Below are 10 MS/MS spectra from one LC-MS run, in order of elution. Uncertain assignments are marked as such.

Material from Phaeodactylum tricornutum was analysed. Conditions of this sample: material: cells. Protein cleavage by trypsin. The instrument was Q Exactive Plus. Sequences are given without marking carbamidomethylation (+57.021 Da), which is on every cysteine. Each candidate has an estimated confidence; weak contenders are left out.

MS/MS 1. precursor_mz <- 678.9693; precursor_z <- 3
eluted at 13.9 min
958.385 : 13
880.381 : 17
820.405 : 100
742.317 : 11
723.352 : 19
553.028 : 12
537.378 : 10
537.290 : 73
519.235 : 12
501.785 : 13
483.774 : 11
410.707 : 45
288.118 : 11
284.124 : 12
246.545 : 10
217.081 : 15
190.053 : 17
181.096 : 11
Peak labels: 820.405 is y7; 537.290 is y4; 410.707 is y7 2+; 723.352 is y6; 190.053 is b1; 217.081 is int(SE); 958.385 is b8; 284.124 is int(PGE); 742.317 is b6
Top candidate: [+42.0106]-M[+15.9949]QSHVTSEEQPGEPHQR - 0.90
PTMs: acetylation on the N-terminus and oxidation on M1
Theoretical neutral mass: 2033.8861 Da
Bond coverage: 6 of 16

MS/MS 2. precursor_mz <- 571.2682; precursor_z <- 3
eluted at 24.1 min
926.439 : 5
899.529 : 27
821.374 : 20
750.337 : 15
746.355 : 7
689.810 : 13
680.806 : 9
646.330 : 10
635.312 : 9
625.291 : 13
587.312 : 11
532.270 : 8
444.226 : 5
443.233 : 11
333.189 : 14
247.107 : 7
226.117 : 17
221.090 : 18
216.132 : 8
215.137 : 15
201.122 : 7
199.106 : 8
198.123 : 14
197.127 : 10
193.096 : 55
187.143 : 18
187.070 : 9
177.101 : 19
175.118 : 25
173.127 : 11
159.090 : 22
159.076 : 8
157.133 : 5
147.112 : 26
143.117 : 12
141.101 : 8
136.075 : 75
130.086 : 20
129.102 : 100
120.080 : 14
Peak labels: 129.102 is y1-H2O; 136.075 is Y immonium; 193.096 is a2; 147.112 is y1; 159.090 is W immonium; 130.086 is y1-NH3; 821.374 is y7; 221.090 is b2; 750.337 is y6; 333.189 is y2; 625.291 is y11 2+; 689.810 is y12 2+; 635.312 is y5; 680.806 is y12-H2O 2+; 187.070 is int(EG); 159.076 is int(EG-CO); 746.355 is y13 2+; 444.226 is y3-NH3
Top candidate: GYIEGENKADSSQWK - 0.99
PTMs: none
Theoretical neutral mass: 1710.7849 Da
Bond coverage: 8 of 14

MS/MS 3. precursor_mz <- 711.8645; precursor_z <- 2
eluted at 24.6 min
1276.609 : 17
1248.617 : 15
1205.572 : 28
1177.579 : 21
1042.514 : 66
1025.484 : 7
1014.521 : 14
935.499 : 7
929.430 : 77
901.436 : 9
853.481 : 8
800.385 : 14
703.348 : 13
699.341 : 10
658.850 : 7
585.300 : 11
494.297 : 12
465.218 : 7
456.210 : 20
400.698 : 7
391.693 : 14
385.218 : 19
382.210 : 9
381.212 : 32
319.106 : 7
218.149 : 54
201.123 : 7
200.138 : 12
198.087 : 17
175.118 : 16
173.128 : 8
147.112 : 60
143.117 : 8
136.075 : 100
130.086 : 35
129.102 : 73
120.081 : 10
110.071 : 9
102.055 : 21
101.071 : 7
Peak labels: 136.075 is Y immonium; 929.430 is b8; 129.102 is y1-H2O; 1042.514 is b9; 147.112 is y1; 218.149 is y2; 130.086 is y1-NH3; 381.212 is y3; 1205.572 is b10; 102.055 is E immonium; 1177.579 is a10; 456.210 is b8-H2O 2+; 385.218 is b3; 1276.609 is b11; 1248.617 is y11-H2O; 1014.521 is a9; 391.693 is b7-H2O 2+; 800.385 is b7; 703.348 is precursor-NH3 2+; 200.138 is y2-H2O; 494.297 is y4; 585.300 is b5; 699.341 is b6; 901.436 is a8; 201.123 is y2-NH3; 465.218 is b8 2+; 400.698 is b7 2+; 1025.484 is b9-NH3
Top candidate: RLDAENTELYAK - 0.99
PTMs: none
Theoretical neutral mass: 1421.7151 Da
Bond coverage: 8 of 11

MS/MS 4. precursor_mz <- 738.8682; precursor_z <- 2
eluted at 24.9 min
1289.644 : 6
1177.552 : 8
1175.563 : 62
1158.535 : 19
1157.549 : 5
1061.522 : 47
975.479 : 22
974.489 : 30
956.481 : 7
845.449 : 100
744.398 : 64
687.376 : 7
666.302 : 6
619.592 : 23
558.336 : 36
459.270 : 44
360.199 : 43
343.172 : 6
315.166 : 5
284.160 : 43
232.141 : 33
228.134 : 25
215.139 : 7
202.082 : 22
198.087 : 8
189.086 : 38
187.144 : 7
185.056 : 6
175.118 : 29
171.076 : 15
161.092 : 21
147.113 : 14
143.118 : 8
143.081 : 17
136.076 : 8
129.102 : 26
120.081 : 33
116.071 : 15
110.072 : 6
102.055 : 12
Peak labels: 845.449 is y8; 744.398 is y7; 1175.563 is y11; 1061.522 is y10; 459.270 is y4; 284.160 is b3-H2O; 360.199 is y3; 189.086 is b2; 558.336 is y5; 232.141 is y2; 974.489 is y9; 175.118 is y1; 228.134 is int(IN); 202.082 is int(NS); 161.092 is a2; 1158.535 is y11-NH3; 171.076 is b2-H2O; 102.055 is E immonium; 687.376 is y6; 187.144 is int(TI-CO); 215.139 is int(TI); 956.481 is y9-H2O; 343.172 is y3-NH3; 315.166 is int(INS); 1157.549 is y11-H2O
Top candidate: STINSETGEVVQGR - 0.99
PTMs: none
Theoretical neutral mass: 1475.7216 Da
Bond coverage: 12 of 13

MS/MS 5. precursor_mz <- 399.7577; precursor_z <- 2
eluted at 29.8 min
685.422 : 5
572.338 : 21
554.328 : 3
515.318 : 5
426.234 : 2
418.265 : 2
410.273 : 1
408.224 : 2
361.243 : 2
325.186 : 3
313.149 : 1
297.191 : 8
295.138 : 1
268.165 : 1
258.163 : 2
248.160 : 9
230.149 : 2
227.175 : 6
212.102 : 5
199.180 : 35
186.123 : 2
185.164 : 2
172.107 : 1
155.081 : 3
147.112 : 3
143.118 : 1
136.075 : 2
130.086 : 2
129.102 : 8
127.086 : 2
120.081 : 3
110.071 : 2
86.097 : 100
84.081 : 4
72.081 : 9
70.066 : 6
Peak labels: 86.097 is L/I immonium; 199.180 is a2; 572.338 is y6; 248.160 is y2; 129.102 is y1-H2O; 70.066 is P immonium; 227.175 is b2; 685.422 is y7; 212.102 is int(GPG); 515.318 is y5; 84.081 is K-NH3 immonium; 147.112 is y1; 155.081 is int(GP); 325.186 is int(LGPG); 554.328 is y6-H2O; 127.086 is int(GP-CO); 258.163 is y5 2+; 230.149 is y2-H2O; 130.086 is y1-NH3; 361.243 is y3; 418.265 is y4; 268.165 is int(LGP)
Top candidate: LLGPGLTK - 0.99
PTMs: none
Theoretical neutral mass: 797.5011 Da
Bond coverage: 7 of 7

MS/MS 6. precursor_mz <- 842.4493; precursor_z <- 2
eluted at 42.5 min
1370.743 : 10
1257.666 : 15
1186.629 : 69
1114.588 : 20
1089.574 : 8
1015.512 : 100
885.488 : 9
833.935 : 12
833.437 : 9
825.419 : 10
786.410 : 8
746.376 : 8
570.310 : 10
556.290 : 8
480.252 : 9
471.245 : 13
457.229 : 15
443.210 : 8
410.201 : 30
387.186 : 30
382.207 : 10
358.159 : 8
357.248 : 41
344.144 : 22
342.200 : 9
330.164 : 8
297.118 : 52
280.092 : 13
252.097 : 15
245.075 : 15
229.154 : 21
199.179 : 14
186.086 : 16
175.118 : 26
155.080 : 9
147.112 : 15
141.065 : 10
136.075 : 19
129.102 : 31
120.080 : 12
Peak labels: 1015.512 is y11; 175.118 is y1; 344.144 is int(DEV); 1114.588 is y12; 457.229 is int(IDEV); 199.179 is a2; 471.245 is b4; 833.935 is precursor-NH3 2+; 570.310 is b5; 833.437 is precursor-H2O 2+; 342.200 is b3; 443.210 is int(DEVV); 358.159 is int(IDE); 746.376 is y8
Top candidate: LIDEVVPATSSGGPVSR - 0.90
PTMs: none
Theoretical neutral mass: 1682.8839 Da
Bond coverage: 6 of 16

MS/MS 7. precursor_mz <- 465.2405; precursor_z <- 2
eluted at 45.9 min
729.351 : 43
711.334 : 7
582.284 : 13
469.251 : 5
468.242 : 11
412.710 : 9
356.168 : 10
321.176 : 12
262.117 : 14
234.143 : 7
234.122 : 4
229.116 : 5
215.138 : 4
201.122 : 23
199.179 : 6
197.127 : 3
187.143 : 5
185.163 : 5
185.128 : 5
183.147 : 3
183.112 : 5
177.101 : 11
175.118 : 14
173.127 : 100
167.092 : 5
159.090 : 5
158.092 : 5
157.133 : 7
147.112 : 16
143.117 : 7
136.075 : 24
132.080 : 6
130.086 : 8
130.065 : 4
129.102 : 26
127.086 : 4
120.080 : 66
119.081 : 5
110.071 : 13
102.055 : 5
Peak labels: 173.127 is a2; 120.080 is F immonium; 729.351 is y6; 129.102 is y1-H2O; 201.122 is b2; 147.112 is y1; 262.117 is int(FN); 582.284 is y5; 321.176 is y3; 468.242 is y4; 130.086 is y1-NH3; 234.143 is y2; 711.334 is y6-H2O; 183.112 is b2-H2O; 234.122 is int(FN-CO)
Top candidate: SLFNFSSK - 0.99
PTMs: none
Theoretical neutral mass: 928.4654 Da
Bond coverage: 6 of 7

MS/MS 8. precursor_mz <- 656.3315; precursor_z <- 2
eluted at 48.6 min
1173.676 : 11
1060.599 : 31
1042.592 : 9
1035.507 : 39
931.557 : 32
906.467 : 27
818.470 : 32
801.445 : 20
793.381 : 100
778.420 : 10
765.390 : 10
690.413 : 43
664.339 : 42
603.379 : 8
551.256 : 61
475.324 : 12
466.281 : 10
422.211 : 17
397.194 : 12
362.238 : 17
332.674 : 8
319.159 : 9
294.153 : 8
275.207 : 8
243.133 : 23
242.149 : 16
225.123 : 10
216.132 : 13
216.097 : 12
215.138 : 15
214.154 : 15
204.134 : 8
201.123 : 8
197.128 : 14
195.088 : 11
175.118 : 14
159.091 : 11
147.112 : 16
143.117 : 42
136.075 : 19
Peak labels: 136.075 is Y immonium; 175.118 is y1; 778.420 is y8
Top candidate: YPCIGLAYAAGR - 0.60; or M[+15.9949]KEIFIGEGDR selected as M+1 - 0.10; or something else - 0.30
The fragments do not clearly separate these candidates.
Probably mixed in: HGVQELEIELQSQLSKK/3 at m/z 656.02, with 147.112 is y1; 195.088 is b2; 275.207 is y2; 294.153 is b3; 362.238 is y3; 422.211 is b4; 475.324 is y4; 551.256 is b5; 603.379 is y5; 664.339 is b6; 690.413 is y6; 793.381 is b7; 818.470 is y7; 906.467 is b8; 931.557 is y8; 1035.507 is b9; 1060.599 is y9; 1173.676 is y10

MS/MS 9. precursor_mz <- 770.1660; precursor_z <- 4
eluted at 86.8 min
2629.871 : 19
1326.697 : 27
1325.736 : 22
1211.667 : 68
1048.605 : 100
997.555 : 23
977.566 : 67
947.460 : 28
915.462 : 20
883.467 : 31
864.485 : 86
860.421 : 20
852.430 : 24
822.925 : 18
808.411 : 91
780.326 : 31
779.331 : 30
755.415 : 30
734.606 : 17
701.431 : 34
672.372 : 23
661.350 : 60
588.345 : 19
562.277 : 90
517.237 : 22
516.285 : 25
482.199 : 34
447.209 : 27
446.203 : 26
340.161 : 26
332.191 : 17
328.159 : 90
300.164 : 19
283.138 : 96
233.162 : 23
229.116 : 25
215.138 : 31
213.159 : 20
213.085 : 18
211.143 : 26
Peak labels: 808.411 is y7; 562.277 is y5; 661.350 is y6; 915.462 is b16 2+; 332.191 is y3
Top candidate: LSPISLNQNIDYKDIDLLTLFVTEQGK - 0.60; or something else - 0.40

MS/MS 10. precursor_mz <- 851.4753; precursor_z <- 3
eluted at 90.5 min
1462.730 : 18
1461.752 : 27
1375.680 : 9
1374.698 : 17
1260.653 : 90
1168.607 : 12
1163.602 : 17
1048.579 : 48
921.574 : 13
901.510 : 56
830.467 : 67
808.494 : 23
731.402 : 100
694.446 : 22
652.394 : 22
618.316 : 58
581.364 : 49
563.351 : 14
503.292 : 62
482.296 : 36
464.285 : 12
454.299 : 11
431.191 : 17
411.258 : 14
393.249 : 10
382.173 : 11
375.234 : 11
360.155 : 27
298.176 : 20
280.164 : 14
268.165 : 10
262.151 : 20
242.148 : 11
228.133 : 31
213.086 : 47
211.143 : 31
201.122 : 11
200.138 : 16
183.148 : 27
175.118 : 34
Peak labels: 731.402 is y6; 1260.653 is y11; 830.467 is y7; 503.292 is y4; 618.316 is y5; 901.510 is y8; 581.364 is b6; 1048.579 is y9; 213.086 is int(PD); 482.296 is int(PLSLA); 175.118 is y1; 228.133 is int(LN); 211.143 is int(PL); 183.148 is int(PL-CO); 360.155 is int(PDF); 652.394 is b7; 298.176 is int(PLS); 262.151 is y2; 1374.698 is y12; 431.191 is int(PDFA); 1163.602 is y10; 200.138 is int(LN-CO); 411.258 is int(PLSL); 563.351 is b6-H2O; 280.164 is int(PLS-H2O); 201.122 is int(LS); 375.234 is y3; 242.148 is int(QL); 268.165 is b3
Top candidate: AVPLSLAVLNISNPDFAVIDQLSR - 0.99
PTMs: none
Theoretical neutral mass: 2551.4010 Da
Bond coverage: 15 of 23